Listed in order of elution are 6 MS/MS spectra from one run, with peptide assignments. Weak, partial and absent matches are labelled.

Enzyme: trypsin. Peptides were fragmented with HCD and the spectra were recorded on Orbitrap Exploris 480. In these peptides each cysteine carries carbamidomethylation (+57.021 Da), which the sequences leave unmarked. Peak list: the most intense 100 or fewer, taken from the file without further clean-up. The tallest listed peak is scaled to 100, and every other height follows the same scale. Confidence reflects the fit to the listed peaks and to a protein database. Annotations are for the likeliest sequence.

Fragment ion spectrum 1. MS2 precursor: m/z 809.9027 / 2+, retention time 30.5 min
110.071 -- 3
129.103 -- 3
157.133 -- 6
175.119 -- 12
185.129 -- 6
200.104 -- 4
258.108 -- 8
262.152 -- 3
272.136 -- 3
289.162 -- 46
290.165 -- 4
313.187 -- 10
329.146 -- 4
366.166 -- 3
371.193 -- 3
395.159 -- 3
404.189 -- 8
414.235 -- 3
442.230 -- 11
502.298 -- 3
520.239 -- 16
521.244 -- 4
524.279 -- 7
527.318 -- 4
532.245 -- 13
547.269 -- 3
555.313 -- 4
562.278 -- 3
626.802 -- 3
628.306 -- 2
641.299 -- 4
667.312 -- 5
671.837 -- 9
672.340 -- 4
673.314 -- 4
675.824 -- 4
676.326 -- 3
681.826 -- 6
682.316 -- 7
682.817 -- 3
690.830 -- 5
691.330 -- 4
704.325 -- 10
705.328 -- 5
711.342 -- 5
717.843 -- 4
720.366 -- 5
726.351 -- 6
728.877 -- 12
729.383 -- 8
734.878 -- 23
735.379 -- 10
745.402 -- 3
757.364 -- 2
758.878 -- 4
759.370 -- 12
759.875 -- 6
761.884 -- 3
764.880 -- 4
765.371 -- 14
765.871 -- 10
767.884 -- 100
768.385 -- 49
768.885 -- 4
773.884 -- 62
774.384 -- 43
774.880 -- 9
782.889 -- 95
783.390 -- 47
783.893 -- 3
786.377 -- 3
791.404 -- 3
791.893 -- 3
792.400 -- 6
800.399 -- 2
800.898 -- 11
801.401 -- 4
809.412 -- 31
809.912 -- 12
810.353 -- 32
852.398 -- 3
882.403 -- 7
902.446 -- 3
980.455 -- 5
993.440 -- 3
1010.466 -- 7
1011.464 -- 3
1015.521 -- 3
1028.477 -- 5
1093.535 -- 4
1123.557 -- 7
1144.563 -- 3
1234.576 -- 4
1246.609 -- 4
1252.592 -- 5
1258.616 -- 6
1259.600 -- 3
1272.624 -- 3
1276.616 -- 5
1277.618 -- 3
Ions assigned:
175.12	y1+
289.16	y2+
404.19	y3+
532.25	y4+
717.84	y10++
185.13	b2+
313.19	b3+
442.23	b4+
555.31	b5+
272.14	y2-NH3+
157.13	a2+
414.24	a4+
527.32	a5+
800.90	prec-H2O++
290.17	y2+ isotope
801.40	prec-H2O++ isotope
Ranking:
1. LAQELQNK(hex)QDNR (75%)

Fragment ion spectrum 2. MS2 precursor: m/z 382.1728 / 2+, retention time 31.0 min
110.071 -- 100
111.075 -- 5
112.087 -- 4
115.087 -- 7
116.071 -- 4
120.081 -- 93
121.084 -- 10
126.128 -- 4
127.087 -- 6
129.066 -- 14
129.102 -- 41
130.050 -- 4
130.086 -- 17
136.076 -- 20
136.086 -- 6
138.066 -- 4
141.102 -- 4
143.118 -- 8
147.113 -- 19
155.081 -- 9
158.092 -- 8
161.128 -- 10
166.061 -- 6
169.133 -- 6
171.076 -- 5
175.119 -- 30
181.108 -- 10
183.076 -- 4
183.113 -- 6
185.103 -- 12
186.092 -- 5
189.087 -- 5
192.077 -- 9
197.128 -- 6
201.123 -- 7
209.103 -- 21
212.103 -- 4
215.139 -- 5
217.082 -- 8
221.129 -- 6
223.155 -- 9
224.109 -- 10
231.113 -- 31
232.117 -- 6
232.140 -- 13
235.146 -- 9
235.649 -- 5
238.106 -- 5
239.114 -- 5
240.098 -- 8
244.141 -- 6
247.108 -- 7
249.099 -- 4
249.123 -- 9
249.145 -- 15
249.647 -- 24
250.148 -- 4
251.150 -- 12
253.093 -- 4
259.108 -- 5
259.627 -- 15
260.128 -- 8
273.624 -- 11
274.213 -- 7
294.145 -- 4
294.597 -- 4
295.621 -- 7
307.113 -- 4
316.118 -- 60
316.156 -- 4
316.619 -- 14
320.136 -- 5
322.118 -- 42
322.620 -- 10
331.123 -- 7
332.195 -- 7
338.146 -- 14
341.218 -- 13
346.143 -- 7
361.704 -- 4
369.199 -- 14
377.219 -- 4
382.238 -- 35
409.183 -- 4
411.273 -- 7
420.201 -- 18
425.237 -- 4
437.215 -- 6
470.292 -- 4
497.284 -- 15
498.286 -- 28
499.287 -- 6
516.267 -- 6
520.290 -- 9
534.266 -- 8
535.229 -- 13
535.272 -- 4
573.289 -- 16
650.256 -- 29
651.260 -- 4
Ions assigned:
175.12	y1+
232.14	y2+
420.20	y4+
535.23	y5+
650.26	y6+
158.09	y1-NH3+
201.12	a2+
112.09	imm(R-NH3)
651.26	y6+ isotope
Ranking:
1. LDDMGGR (90%)
Theoretical neutral mass: 762.3330 Da

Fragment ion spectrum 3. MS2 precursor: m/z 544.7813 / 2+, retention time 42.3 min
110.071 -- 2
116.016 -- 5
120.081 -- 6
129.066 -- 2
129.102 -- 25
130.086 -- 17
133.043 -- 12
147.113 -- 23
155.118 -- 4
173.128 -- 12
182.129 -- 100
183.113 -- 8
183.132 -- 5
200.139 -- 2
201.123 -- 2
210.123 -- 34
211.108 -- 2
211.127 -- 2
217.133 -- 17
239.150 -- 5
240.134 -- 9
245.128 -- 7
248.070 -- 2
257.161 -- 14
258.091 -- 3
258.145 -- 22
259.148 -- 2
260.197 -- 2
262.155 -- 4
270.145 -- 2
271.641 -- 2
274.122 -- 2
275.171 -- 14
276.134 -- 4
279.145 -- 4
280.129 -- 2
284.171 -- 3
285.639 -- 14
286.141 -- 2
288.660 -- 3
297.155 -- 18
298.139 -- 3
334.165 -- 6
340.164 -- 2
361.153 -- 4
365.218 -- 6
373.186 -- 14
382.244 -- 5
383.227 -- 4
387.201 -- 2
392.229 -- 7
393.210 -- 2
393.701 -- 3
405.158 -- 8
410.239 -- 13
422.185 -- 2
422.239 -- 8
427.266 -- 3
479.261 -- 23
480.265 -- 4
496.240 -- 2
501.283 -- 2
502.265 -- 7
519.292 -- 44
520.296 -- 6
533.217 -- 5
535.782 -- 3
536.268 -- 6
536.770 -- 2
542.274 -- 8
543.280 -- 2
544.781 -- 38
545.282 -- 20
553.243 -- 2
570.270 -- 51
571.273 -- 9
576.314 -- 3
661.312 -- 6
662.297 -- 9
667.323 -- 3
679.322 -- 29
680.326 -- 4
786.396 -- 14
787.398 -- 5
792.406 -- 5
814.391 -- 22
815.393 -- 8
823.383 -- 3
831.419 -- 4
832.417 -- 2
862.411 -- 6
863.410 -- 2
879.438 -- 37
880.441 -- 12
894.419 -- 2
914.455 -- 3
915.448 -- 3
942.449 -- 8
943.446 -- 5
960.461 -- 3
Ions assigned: none
Ranking: no peptide assigned

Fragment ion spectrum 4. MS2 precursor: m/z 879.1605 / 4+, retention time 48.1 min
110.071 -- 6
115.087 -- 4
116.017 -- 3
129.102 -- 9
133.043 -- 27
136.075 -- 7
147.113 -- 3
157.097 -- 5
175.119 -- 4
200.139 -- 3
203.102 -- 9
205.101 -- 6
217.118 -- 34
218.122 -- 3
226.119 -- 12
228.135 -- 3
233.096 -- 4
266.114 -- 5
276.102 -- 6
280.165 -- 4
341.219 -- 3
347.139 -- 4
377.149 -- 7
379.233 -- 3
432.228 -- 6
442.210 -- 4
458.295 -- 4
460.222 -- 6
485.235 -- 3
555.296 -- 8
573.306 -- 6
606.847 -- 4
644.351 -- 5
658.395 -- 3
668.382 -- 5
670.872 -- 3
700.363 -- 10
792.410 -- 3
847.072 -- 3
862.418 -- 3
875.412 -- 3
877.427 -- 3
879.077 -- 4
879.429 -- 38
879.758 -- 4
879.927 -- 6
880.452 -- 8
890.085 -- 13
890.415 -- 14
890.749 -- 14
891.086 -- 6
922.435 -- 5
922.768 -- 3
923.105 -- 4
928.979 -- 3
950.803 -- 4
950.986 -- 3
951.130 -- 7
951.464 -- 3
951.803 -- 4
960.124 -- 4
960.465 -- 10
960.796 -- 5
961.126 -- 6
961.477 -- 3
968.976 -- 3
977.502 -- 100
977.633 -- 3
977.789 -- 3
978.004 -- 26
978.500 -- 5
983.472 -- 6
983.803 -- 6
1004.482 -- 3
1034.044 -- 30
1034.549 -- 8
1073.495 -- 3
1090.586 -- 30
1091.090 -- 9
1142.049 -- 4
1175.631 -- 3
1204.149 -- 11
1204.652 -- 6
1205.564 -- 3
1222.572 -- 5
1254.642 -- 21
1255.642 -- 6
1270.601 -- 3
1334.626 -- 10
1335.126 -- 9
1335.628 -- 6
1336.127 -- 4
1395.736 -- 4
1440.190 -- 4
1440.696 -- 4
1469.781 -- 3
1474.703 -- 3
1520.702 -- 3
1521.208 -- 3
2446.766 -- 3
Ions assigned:
217.12	y2+
377.15	y3+
226.12	b2+
792.41	b7+
606.85	b11++
670.87	b12++
1205.56	b20++
847.07	b21+++
1334.63	b22++
890.09	b22+++
922.44	b23+++
960.12	b24+++
266.11	b3-NH3+
110.07	imm(H)
133.04	imm(C(cam))
218.12	y2+ isotope
890.42	b22+++ isotope
890.75	b22+++ 2nd isotope
891.09	b22+++ 3rd isotope
922.77	b23+++ isotope
923.11	b23+++ 2nd isotope
960.47	b24+++ isotope
960.80	b24+++ 2nd isotope
961.13	b24+++ 3rd isotope
1335.13	b22++ isotope
1335.63	b22++ 2nd isotope
1336.13	b22++ 3rd isotope
Ranking:
1. PQGPQQRPPLLQQCCNELHQEEPLCVCPT (90%)
Theoretical neutral mass: 3512.6057 Da

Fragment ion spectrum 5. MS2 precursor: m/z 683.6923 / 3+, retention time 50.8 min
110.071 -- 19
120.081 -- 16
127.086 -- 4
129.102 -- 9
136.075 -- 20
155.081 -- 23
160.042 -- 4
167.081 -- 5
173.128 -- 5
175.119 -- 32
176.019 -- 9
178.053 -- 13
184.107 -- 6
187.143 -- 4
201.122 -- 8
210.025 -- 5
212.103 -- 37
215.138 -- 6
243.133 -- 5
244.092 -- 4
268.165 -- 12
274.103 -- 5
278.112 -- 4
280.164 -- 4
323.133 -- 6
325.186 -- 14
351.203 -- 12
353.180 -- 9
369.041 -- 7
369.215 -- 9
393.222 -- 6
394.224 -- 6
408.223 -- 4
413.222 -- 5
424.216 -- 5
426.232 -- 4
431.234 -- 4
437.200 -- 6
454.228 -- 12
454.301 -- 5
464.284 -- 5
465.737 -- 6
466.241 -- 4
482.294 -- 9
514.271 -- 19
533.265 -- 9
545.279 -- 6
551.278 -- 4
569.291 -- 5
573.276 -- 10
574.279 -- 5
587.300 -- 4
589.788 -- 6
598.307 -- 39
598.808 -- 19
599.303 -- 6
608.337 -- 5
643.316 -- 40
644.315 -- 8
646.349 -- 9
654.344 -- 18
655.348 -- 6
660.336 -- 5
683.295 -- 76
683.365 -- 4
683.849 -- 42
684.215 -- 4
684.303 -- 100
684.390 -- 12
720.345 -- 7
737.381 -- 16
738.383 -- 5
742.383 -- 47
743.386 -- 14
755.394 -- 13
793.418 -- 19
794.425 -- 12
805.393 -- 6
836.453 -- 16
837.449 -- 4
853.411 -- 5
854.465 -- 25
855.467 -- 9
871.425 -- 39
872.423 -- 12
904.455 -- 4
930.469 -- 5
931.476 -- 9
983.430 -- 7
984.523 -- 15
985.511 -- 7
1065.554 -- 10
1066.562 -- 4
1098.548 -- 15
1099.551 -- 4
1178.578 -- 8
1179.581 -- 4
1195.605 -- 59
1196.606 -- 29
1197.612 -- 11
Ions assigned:
413.22	y3+
514.27	y4+
643.32	y5+
742.38	y6+
871.43	y7+
984.52	y8+
1098.55	y9+
1195.61	y10+
598.31	y10++
155.08	b2+
268.17	b3+
369.22	b4+
482.29	b5+
654.34	b7+
755.39	b8+
854.47	b9+
1065.55	b11+
853.41	y7-H2O+
1178.58	y10-NH3+
589.79	y10-NH3++
351.20	b4-H2O+
464.28	b5-H2O+
737.38	b8-H2O+
836.45	b9-H2O+
127.09	a2+
454.30	a5+
173.13	internal-TV-CO
184.11	internal-PN-CO
187.14	internal-IT-CO
201.12	internal-TV
212.10	internal-PN
215.14	internal-IT
243.13	internal-LE
274.10	internal-GDT
325.19	internal-PNL
454.23	internal-PNLE
110.07	imm(H)
598.81	y10++ isotope
644.32	y5+ isotope
655.35	b7+ isotope
738.38	b8-H2O+ isotope
743.39	y6+ isotope
837.45	b9-H2O+ isotope
855.47	b9+ isotope
872.42	y7+ isotope
1066.56	b11+ isotope
1099.55	y9+ isotope
1179.58	y10-NH3+ isotope
1196.61	y10+ isotope
1197.61	y10+ 2nd isotope
Ranking:
1. PGITLGDTVPNLEVETTHK(fo) (75%)
2. PGITLGDTVPNLEVETT(fo)HK (10%)
Same sequence; the site is what is uncertain.

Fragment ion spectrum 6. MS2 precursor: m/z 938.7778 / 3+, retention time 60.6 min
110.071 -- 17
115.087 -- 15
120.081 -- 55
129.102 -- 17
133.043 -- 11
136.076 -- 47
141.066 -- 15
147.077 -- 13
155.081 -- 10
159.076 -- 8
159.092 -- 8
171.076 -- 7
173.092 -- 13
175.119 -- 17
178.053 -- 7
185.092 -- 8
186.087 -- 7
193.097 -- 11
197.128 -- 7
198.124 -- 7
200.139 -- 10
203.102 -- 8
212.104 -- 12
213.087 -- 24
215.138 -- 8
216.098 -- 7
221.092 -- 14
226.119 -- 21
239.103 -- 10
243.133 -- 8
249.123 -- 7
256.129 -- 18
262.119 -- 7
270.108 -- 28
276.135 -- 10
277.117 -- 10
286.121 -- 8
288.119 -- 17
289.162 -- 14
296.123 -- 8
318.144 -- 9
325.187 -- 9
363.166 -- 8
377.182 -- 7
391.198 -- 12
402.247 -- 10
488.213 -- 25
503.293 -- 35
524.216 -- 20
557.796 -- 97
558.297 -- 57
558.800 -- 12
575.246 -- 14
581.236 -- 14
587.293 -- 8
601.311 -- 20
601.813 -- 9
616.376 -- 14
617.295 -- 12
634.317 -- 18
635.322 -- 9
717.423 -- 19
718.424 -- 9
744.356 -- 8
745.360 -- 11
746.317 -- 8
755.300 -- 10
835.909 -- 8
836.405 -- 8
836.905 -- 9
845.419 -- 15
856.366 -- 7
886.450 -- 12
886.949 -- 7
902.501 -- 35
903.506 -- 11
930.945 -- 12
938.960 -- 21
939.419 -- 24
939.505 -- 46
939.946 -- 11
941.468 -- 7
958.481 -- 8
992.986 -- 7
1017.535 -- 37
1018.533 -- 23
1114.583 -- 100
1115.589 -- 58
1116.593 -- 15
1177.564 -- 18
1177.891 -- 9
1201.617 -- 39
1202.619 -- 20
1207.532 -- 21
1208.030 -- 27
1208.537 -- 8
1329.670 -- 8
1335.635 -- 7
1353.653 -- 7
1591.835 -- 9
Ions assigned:
175.12	y1+
289.16	y2+
402.25	y3+
503.29	y4+
616.38	y5+
717.42	y6+
902.50	y8+
1017.54	y9+
1114.58	y10+
557.80	y10++
1201.62	y11+
601.31	y11++
1329.67	y12+
173.09	b2+
634.32	b6+
835.91	y15-H2O++
155.08	b2-H2O+
256.13	b3-H2O+
617.30	b6-NH3+
185.09	internal-SP
186.09	internal-GQ
197.13	internal-TI-H2O
203.10	internal-TT
213.09	internal-PD
215.14	internal-TI
216.10	internal-QS
249.12	internal-TF
262.12	internal-FN
270.11	internal-PN(deam)G
276.14	internal-FQ
277.12	internal-FE
363.17	internal-TFN
488.21	internal-PDFQ
575.25	internal-PDFQS
120.08	imm(F)
558.30	y10++ isotope
558.80	y10++ 2nd isotope
601.81	y11++ isotope
635.32	b6+ isotope
718.42	y6+ isotope
836.41	y15-H2O++ isotope
836.91	y15-H2O++ 2nd isotope
903.51	y8+ isotope
1018.53	y9+ isotope
1115.59	y10+ isotope
1116.59	y10+ 2nd isotope
1202.62	y11+ isotope
Ranking:
1. ATTFNVFESQ(deam)PDFQSPN(deam)GQTITINR (35%)
2. ATTFNVFESQPDFQ(deam)SPN(deam)GQTITINR (30%)
3. ATTFNVFESQPDFQSPN(deam)GQTITINR picked at isotope +1 (10%)